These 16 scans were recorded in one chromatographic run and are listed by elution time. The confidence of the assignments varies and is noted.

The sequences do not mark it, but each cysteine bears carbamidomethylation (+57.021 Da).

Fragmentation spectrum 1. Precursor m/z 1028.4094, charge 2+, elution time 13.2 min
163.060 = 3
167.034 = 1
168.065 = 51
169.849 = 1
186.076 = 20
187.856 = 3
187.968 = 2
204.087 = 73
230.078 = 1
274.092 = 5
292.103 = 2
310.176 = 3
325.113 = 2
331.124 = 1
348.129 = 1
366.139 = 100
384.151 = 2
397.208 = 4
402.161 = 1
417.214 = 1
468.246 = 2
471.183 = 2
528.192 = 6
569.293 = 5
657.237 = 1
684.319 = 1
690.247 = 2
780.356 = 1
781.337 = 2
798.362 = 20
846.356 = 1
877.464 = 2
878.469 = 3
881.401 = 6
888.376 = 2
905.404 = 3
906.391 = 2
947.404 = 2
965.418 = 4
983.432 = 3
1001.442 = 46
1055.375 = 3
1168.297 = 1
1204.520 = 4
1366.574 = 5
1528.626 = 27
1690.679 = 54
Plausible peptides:
1. NDTASYK, glycosylated (about 1257 Da of glycan, composition uncertain) (confidence 90%)
Assigned peaks: {"366.139": "ox HexHexNAc", "204.087": "ox HexNAc", "1690.679": "Y5", "168.065": "ox HexNAc-2H2O", "1001.442": "Y1", "1528.626": "Y4", "798.362": "Y0", "186.076": "ox HexNAc-H2O", "528.192": "ox Hex2HexNAc", "569.293": "y(5)", "1366.574": "Y3", "1204.520": "Y2", "397.208": "y(3)", "310.176": "y(2)", "468.246": "y(4)", "384.151": "b(4)-H2O", "471.183": "b(5)-H2O", "331.124": "b(3)", "230.078": "b(2)", "402.161": "b(4)", "684.319": "y(6)"}

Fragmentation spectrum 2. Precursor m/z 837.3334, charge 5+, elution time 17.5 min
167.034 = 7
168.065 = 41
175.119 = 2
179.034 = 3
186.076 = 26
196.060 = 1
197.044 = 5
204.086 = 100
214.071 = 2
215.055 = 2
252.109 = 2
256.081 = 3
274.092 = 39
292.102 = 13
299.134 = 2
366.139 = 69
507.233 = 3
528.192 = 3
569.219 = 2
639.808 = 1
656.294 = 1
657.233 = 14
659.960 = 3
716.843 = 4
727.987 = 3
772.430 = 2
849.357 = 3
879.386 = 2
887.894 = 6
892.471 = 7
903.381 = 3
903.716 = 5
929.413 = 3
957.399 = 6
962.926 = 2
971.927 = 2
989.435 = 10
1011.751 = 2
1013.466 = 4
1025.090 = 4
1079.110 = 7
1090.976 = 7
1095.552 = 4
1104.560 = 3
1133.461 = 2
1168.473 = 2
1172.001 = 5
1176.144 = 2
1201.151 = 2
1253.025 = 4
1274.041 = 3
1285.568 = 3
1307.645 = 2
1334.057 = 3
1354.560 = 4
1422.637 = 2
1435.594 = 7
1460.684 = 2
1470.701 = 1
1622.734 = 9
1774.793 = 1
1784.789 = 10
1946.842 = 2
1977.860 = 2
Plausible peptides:
1. N(HexNAc5Hex5NeuAc2)HTHGACLVECPSHR (confidence 90%)
Modifications: an N-glycan of composition HexNAc5Hex5NeuAc2 on N1; Monoisotopic mass: 4181.6306 Da; Bond coverage: 5 of 14
Assigned peaks: {"204.086": "ox HexNAc", "366.139": "ox HexHexNAc", "168.065": "ox HexNAc-2H2O", "274.092": "ox NeuAc-H2O", "186.076": "ox HexNAc-H2O", "657.233": "ox HexHexNAcNeuAc", "292.102": "ox NeuAc", "989.435": "Y1^2+", "1090.976": "Y2^2+", "887.894": "Y0^2+", "1172.001": "Y3^2+", "1253.025": "Y4^2+", "659.960": "Y1^3+", "1285.568": "y(11)", "528.192": "ox Hex2HexNAc", "1334.057": "Y5^2+", "1977.860": "Y1", "1422.637": "y(12)", "175.119": "y(1)", "252.109": "b(2)", "656.294": "y(5)", "1774.793": "Y0"}

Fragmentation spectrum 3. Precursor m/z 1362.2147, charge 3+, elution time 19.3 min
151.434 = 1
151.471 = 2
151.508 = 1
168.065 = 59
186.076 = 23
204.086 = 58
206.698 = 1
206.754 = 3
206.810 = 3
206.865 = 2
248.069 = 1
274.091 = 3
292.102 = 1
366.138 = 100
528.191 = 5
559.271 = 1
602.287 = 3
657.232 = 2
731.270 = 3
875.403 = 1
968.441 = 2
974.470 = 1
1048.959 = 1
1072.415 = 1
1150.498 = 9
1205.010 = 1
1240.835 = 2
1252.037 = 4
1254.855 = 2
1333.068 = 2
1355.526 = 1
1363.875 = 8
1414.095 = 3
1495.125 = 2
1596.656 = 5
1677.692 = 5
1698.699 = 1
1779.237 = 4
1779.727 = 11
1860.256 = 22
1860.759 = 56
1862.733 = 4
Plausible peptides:
1. SCVCTNSSQVVCRPEEGK carrying about 1988 Da of N-glycan of unsettled composition (confidence 90%)
Assigned peaks: {"366.138": "ox HexHexNAc", "168.065": "ox HexNAc-2H2O", "204.086": "ox HexNAc", "186.076": "ox HexNAc-H2O", "1150.498": "Y1^2+", "528.191": "ox Hex2HexNAc", "1252.037": "Y2^2+", "1414.095": "Y4^2+", "1333.068": "Y3^2+", "1495.125": "Y5^2+", "1048.959": "Y0^2+", "974.470": "y(8)", "559.271": "y(5)", "248.069": "b(2)", "875.403": "y(7)"}

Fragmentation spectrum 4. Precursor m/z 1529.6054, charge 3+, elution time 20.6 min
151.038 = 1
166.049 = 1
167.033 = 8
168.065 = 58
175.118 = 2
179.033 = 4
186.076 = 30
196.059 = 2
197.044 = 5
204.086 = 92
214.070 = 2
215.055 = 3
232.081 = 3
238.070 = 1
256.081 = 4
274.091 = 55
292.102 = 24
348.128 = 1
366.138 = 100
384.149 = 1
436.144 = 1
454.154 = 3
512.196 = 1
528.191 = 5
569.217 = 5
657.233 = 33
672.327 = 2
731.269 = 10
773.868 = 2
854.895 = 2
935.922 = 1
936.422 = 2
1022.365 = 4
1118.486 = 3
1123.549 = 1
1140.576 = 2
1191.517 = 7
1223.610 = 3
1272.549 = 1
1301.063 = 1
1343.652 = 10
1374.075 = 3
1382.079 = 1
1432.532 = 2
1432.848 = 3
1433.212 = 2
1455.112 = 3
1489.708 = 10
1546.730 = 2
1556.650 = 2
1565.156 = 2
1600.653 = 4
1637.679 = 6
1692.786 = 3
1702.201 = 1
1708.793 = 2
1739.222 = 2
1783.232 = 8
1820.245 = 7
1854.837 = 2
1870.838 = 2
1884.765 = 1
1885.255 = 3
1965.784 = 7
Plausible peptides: unidentified

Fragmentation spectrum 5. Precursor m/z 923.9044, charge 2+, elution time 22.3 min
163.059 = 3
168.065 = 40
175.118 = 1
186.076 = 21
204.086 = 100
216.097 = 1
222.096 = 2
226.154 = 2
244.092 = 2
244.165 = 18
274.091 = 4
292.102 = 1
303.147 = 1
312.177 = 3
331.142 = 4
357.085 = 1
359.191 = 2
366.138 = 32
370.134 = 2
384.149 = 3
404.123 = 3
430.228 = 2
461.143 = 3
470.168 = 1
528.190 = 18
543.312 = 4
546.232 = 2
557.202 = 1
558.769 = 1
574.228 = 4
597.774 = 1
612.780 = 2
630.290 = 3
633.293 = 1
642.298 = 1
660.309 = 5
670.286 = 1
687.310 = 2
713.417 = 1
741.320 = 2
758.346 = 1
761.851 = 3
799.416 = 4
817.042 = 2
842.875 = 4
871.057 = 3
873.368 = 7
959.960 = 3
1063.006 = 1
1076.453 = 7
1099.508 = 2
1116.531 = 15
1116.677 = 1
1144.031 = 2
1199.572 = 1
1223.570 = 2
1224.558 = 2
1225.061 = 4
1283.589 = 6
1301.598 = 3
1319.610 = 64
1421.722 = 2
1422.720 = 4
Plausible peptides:
1. NECGILADPK with an N-glycan of about 730 Da, composition not settled (confidence 90%)
Assigned peaks: {"204.086": "ox HexNAc", "1319.610": "Y1", "168.065": "ox HexNAc-2H2O", "366.138": "ox HexHexNAc", "186.076": "ox HexNAc-H2O", "528.190": "ox Hex2HexNAc", "244.165": "y(2)", "1116.531": "Y0", "873.368": "b(8)", "660.309": "Y1^2+", "842.875": "Y3^2+", "574.228": "b(5)", "543.312": "y(5)", "331.142": "internal CGI", "461.143": "b(4)", "404.123": "b(3)", "761.851": "Y2^2+", "687.310": "b(6)", "244.092": "b(2)", "359.191": "y(3)", "430.228": "y(4)", "741.320": "b(7)-NH3", "226.154": "y(2)-H2O", "546.232": "a(5)", "557.202": "b(5)-NH3", "713.417": "y(7)", "558.769": "Y0^2+", "758.346": "b(7)", "216.097": "a(2)", "670.286": "b(6)-NH3"}

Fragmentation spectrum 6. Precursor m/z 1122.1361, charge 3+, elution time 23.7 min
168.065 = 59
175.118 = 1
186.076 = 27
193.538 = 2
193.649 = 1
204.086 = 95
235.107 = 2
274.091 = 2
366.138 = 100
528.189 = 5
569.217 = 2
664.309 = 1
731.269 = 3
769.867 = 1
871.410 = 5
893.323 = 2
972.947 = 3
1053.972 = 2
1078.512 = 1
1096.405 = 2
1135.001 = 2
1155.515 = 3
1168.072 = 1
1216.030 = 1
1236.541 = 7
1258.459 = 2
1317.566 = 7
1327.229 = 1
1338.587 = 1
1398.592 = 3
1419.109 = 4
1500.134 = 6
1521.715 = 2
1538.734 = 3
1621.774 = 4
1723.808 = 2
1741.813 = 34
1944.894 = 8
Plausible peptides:
1. AYVCGIQNSVSAN(HexNAc5Hex5)R (confidence 90%)
Modifications: an N-glycan of composition HexNAc5Hex5 on N13; Monoisotopic mass: 3363.3917 Da; Bond coverage: 3 of 13
Assigned peaks: {"366.138": "ox HexHexNAc", "204.086": "ox HexNAc", "168.065": "ox HexNAc-2H2O", "1741.813": "Y1", "186.076": "ox HexNAc-H2O", "1944.894": "Y2", "871.410": "Y1^2+", "528.189": "ox Hex2HexNAc", "972.947": "Y2^2+", "1538.734": "Y0", "1053.972": "Y3^2+", "235.107": "b(2)", "1135.001": "Y4^2+", "769.867": "Y0^2+", "1216.030": "Y5^2+", "175.118": "y(1)", "664.309": "b(6)"}

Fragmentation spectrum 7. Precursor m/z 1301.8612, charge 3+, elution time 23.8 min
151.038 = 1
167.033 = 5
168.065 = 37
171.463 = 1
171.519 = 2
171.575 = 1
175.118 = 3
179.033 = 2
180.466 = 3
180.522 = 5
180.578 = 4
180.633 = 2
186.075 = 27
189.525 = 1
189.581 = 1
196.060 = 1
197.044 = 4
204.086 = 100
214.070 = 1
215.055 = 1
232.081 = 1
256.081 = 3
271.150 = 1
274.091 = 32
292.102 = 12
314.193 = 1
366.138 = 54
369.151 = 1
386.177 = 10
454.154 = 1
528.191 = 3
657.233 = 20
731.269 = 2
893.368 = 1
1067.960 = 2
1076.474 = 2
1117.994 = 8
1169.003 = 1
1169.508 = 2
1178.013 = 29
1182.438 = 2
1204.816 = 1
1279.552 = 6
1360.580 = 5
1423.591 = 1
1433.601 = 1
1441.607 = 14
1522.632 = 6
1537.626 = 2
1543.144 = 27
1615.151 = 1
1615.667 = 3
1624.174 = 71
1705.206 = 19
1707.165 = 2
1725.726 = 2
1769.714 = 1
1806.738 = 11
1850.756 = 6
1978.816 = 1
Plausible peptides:
1. RNDAGSYECEIQNPASAN(HexNAc4Hex4NeuAc1)R (confidence 90%)
Modifications: an N-glycan of composition HexNAc4Hex4NeuAc1 on N18; Monoisotopic mass: 3902.5641 Da; Bond coverage: 7 of 18
Assigned peaks: {"204.086": "ox HexNAc", "366.138": "ox HexHexNAc", "168.065": "ox HexNAc-2H2O", "274.091": "ox NeuAc-H2O", "1178.013": "Y1^2+", "186.075": "ox HexNAc-H2O", "657.233": "ox HexHexNAcNeuAc", "1441.607": "Y4^2+", "292.102": "ox NeuAc", "386.177": "b(3)", "1279.552": "Y2^2+", "1522.632": "Y5^2+", "1360.580": "Y3^2+", "528.191": "ox Hex2HexNAc", "175.118": "y(1)", "1076.474": "Y0^2+", "1537.626": "b(13)", "1182.438": "b(10)", "893.368": "b(8)", "369.151": "b(3)-NH3", "271.150": "b(2)", "1423.591": "b(12)", "1978.816": "y(18)-NH3"}

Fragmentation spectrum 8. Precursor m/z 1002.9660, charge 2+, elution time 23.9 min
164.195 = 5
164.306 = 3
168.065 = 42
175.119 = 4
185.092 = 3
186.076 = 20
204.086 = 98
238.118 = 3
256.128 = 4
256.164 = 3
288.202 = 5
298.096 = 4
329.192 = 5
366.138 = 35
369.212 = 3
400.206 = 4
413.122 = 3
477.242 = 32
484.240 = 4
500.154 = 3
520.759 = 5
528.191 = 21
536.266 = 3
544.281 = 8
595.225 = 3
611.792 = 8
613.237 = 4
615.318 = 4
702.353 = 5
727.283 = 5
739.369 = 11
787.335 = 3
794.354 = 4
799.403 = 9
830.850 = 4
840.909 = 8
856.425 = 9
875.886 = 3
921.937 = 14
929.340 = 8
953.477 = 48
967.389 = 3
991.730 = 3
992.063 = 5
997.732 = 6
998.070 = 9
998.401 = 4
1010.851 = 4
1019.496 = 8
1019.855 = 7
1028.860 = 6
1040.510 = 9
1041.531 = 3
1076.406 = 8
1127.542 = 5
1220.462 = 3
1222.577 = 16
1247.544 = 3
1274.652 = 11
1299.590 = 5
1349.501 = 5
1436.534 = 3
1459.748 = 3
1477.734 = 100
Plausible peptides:
1. AAIPSALDTN(HexNAc2Hex2)SSK (confidence 90%)
Modifications: an N-glycan of composition HexNAc2Hex2 on N10; Monoisotopic mass: 2003.9158 Da; Bond coverage: 3 of 12
Assigned peaks: {"1477.734": "Y1", "204.086": "ox HexNAc", "168.065": "ox HexNAc-2H2O", "366.138": "ox HexHexNAc", "528.191": "ox Hex2HexNAc", "186.076": "ox HexNAc-H2O", "921.937": "Y3^2+", "739.369": "Y1^2+", "1274.652": "Y0", "840.909": "Y2^2+", "1019.496": "y(10)", "484.240": "internal PSALD", "256.128": "internal PSA", "238.118": "internal PSA-H2O", "1041.531": "b(11)", "536.266": "y(5)", "256.164": "b(3)", "185.092": "internal PS", "369.212": "internal AIPS"}

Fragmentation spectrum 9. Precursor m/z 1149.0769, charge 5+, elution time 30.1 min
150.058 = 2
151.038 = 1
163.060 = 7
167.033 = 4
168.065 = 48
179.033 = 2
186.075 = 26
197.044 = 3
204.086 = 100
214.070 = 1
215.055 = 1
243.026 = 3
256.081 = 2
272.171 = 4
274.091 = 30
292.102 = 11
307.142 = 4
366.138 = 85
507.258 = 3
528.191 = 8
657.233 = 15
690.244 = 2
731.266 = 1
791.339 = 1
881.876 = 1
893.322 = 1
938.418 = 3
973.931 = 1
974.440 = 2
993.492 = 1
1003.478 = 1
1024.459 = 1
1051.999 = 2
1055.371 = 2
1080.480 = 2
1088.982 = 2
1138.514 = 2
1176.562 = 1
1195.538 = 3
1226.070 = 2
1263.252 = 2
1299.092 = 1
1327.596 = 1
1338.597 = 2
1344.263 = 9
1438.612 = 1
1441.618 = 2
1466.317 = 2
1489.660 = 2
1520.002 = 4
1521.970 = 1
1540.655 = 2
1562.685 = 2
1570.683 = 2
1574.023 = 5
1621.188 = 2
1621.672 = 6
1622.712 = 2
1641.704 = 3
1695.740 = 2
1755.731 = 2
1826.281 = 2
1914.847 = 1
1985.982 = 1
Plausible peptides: none found

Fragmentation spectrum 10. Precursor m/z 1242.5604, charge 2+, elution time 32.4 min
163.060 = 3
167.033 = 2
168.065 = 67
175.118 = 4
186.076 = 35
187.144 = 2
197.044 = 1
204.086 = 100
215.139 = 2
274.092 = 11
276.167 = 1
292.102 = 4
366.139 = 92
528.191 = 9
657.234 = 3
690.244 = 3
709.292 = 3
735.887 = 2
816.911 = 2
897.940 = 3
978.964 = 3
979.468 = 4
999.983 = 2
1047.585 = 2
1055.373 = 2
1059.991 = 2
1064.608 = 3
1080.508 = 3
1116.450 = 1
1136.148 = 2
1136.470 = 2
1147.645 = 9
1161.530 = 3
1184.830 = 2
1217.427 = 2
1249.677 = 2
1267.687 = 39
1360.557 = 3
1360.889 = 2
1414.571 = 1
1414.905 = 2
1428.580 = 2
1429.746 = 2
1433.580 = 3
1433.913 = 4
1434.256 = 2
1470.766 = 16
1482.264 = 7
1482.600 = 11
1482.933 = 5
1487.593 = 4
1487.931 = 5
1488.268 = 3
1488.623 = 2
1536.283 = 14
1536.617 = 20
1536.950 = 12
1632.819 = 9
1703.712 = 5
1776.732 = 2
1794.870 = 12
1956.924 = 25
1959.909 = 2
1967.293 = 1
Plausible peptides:
1. TLTLFNVTR, glycosylated (about 1420 Da of glycan, composition uncertain) (confidence 90%)
Assigned peaks: {"204.086": "ox HexNAc", "366.139": "ox HexHexNAc", "168.065": "ox HexNAc-2H2O", "1267.687": "Y1", "186.076": "ox HexNAc-H2O", "1956.924": "Y5", "1470.766": "Y2", "1794.870": "Y4", "1632.819": "Y3", "528.191": "ox Hex2HexNAc", "979.468": "Y5^2+ iso1", "175.118": "y(1)", "1064.608": "Y0", "897.940": "Y4^2+", "978.964": "Y5^2+", "215.139": "b(2)", "735.887": "Y2^2+", "816.911": "Y3^2+", "187.144": "a(2)", "276.167": "y(2)"}

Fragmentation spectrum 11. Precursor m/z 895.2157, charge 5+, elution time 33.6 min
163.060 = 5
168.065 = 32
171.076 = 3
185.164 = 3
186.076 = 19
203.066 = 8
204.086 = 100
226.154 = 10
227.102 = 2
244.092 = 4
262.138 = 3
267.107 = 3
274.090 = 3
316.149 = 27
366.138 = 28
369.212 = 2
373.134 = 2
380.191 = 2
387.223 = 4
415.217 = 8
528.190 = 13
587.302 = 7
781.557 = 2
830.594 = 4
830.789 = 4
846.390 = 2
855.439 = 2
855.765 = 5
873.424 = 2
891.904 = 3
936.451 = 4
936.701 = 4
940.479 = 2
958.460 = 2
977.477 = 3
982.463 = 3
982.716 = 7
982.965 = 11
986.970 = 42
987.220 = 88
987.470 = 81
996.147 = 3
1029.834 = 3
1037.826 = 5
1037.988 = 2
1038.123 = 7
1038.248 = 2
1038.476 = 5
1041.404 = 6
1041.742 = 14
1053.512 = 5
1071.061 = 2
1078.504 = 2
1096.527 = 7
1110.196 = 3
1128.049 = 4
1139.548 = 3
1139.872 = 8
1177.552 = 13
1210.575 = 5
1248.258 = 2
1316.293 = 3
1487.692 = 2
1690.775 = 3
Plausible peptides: unassigned

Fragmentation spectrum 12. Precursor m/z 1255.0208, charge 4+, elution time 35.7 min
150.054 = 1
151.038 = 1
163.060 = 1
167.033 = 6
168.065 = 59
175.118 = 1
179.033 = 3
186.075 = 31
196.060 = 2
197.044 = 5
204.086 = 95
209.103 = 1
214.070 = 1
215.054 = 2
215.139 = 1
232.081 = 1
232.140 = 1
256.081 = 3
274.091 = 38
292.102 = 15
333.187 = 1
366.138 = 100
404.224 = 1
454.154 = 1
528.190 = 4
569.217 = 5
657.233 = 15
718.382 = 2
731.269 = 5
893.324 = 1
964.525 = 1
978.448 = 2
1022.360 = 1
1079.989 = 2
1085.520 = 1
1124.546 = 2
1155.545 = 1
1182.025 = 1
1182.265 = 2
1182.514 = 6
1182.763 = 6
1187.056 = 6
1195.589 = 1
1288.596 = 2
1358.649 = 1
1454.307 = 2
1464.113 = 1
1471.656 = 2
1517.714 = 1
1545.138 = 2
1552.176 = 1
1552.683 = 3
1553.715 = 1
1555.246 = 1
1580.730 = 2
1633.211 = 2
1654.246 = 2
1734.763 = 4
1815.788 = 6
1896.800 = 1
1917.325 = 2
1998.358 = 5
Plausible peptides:
1. ITPNNN(HexNAc7Hex7NeuAc1)GTYACFVSNLATGR (confidence 90%)
Modifications: an N-glycan of composition HexNAc7Hex7NeuAc1 on N6; Monoisotopic mass: 5016.0481 Da; Bond coverage: 10 of 19
Assigned peaks: {"366.138": "ox HexHexNAc", "204.086": "ox HexNAc", "168.065": "ox HexNAc-2H2O", "274.091": "ox NeuAc-H2O", "186.075": "ox HexNAc-H2O", "657.233": "ox HexHexNAcNeuAc", "292.102": "ox NeuAc", "1187.056": "Y1^2+", "528.190": "ox Hex2HexNAc", "1288.596": "Y2^2+", "718.382": "y(7)", "1124.546": "y(10)", "978.448": "y(18)^2+", "1195.589": "y(11)", "1358.649": "y(12)", "175.118": "y(1)", "333.187": "y(3)", "404.224": "y(4)", "232.140": "y(2)", "1085.520": "Y0^2+", "964.525": "y(9)", "215.139": "b(2)"}

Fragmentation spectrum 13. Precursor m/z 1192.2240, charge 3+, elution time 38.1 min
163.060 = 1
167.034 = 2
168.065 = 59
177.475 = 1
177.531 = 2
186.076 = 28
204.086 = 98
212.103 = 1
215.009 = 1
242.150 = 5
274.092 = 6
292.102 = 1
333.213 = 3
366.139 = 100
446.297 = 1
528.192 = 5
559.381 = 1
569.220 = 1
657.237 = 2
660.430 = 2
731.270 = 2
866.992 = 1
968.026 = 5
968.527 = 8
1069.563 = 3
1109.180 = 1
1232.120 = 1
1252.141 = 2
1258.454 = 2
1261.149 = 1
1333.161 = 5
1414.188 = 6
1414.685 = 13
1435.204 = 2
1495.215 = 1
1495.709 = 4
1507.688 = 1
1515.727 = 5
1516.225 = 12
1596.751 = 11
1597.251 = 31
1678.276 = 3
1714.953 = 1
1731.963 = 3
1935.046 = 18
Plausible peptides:
1. LQLSNGNMTLTLLSVK plus an N-glycan near 1841 Da; its composition is open, taking the precursor as the M+2 isotope peak (confidence 90%)
Assigned peaks: {"366.139": "ox HexHexNAc", "204.086": "ox HexNAc", "168.065": "ox HexNAc-2H2O", "186.076": "ox HexNAc-H2O", "1935.046": "Y1", "968.527": "Y1^2+ iso1", "274.092": "ox NeuAc-H2O", "968.026": "Y1^2+", "242.150": "b(2)", "528.192": "ox Hex2HexNAc", "1069.563": "Y2^2+", "333.213": "y(3)", "1731.963": "Y0", "660.430": "y(6)", "657.237": "ox HexHexNAcNeuAc", "559.381": "y(5)", "446.297": "y(4)", "292.102": "ox NeuAc"}

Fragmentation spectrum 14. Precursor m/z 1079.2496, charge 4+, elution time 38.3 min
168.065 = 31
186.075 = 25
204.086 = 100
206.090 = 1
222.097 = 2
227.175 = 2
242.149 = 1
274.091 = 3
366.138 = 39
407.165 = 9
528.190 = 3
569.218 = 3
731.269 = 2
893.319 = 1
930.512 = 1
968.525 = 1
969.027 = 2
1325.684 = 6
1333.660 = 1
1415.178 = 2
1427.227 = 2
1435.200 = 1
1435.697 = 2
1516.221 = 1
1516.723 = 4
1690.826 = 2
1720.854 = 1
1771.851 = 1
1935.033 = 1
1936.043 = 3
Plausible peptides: unknown

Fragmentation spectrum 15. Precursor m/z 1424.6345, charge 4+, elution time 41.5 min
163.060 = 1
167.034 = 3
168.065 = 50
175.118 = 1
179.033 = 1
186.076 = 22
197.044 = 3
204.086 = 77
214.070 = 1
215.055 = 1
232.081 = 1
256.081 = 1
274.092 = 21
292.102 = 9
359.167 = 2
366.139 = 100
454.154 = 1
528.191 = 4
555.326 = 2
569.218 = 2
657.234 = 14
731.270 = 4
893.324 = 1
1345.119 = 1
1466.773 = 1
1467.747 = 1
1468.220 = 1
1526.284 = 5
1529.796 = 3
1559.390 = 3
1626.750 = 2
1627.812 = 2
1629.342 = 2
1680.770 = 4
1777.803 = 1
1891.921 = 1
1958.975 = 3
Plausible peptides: unassigned

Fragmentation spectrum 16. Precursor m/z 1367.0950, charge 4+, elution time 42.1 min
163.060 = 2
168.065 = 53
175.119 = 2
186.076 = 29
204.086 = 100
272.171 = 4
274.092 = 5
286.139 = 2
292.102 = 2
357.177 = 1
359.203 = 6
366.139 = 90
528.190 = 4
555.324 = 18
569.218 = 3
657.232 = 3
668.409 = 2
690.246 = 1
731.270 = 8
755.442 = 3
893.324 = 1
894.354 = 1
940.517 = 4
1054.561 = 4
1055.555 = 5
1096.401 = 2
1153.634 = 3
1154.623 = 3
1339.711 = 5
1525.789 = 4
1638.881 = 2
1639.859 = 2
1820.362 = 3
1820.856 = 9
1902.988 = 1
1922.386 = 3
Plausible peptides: unknown

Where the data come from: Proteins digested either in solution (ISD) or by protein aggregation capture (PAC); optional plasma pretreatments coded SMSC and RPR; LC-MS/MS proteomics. Digestion: trypsin. Fragmentation type: HCD.